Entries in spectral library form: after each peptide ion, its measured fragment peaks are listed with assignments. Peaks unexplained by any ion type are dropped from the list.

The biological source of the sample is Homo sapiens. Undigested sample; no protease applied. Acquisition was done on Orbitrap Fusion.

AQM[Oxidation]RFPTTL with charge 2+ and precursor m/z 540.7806
```
101.071 14 (Imm-Q)
120.081 33 (Imm-F)
132.102 43 (y1)
183.076 45 (b2-NH3)
200.103 33 (b2)
215.139 39 (y2-H2O)
233.150 57 (y2)
431.252 12 (y4)
439.241 16 (b4-CH4SO)
503.241 32 (b4)
586.311 15 (b5-CH4SO)
622.314 19 (a5)
650.310 73 (b5)
784.412 37 (b7-CH4SO)
817.457 100 (y7-CH4SO)
830.396 16 (b7-H2O)
848.412 55 (b7)
881.457 58 (y7)
```
Conf.: 0.99

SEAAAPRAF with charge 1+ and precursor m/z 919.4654
```
169.097 2 (internal AP)
189.087 3 (a2)
214.119 2 (internal AAA)
217.082 14 (b2)
254.162 7 (internal PR)
288.119 32 (b3)
331.161 3 (a4)
341.146 7 (b4-H2O)
359.156 28 (b4)
412.183 8 (b5-H2O)
430.194 12 (b5)
473.251 100 (y4-NH3)
490.277 41 (y4)
544.288 20 (y5-NH3)
561.314 10 (y5)
632.351 7 (y6)
655.352 14 (a7)
666.322 3 (b7-NH3)
683.347 37 (b7)
703.389 99 (y7)
726.388 22 (a8)
754.384 10 (b8)
832.436 3 (y8)
901.453 10 (prec-H2O)
902.440 8 (prec-NH3)
```
Conf.: 0.99

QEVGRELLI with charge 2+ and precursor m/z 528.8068
```
102.055 3 (Imm-E)
132.102 18 (y1)
230.114 11 (a2)
240.098 16 (b2-H2O)
241.082 8 (b2-NH3)
245.186 10 (y2)
258.109 6 (b2)
339.166 4 (b3-H2O)
340.150 5 (b3-NH3)
341.170 20 (b6-H2O++)
343.173 8 (internal GRE)
397.712 25 (b7-H2O++)
406.717 3 (b7++)
442.241 5 (internal EVGR)
456.257 3 (internal GREL)
463.259 18 (b8++)
519.801 51 (prec-H2O++)
553.273 16 (b5-NH3)
643.414 3 (y5)
671.347 4 (a6)
681.333 6 (b6-H2O)
682.316 78 (b6-NH3)
699.342 12 (b6)
700.435 48 (y6)
784.432 19 (a7)
794.416 18 (b7-H2O)
795.400 78 (b7-NH3)
799.504 100 (y7)
812.427 20 (b7)
897.516 11 (a8)
907.502 30 (b8-H2O)
908.485 38 (b8-NH3)
910.542 4 (y8-H2O)
925.511 12 (b8)
928.547 20 (y8)
```
Conf.: 0.99

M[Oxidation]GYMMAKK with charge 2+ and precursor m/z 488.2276
```
104.053 16 (Imm-M)
129.102 100 (y1-H2O)
130.086 19 (y1-NH3)
136.076 37 (Imm-Y)
147.113 35 (y1)
177.069 9 (a2)
205.064 12 (b2)
257.198 8 (y2-H2O)
275.208 11 (y2)
304.130 27 (b3-CH4SO)
346.245 23 (y3)
352.133 14 (internal GYM)
368.129 30 (b3)
435.171 9 (b4-CH4SO)
456.226 22 (prec-CH4SO++)
477.286 40 (y4)
566.208 12 (b5-CH4SO)
608.327 43 (y5)
828.411 46 (y7)
```
Conf.: 0.99

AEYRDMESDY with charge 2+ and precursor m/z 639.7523
```
102.055 16 (Imm-E)
136.076 77 (Imm-Y)
173.092 27 (a2)
175.071 6 (internal SD-CO)
182.082 55 (y1)
201.087 17 (b2)
203.066 15 (internal SD)
297.108 24 (y2)
520.257 8 (b4)
635.280 32 (b5)
738.322 13 (a6)
766.319 25 (b6)
867.366 25 (a7)
895.361 67 (b7)
897.345 63 (y7-H2O)
915.355 9 (y7)
964.381 11 (b8-H2O)
1078.419 26 (y8)
1097.419 100 (b9)
```
Conf.: 0.99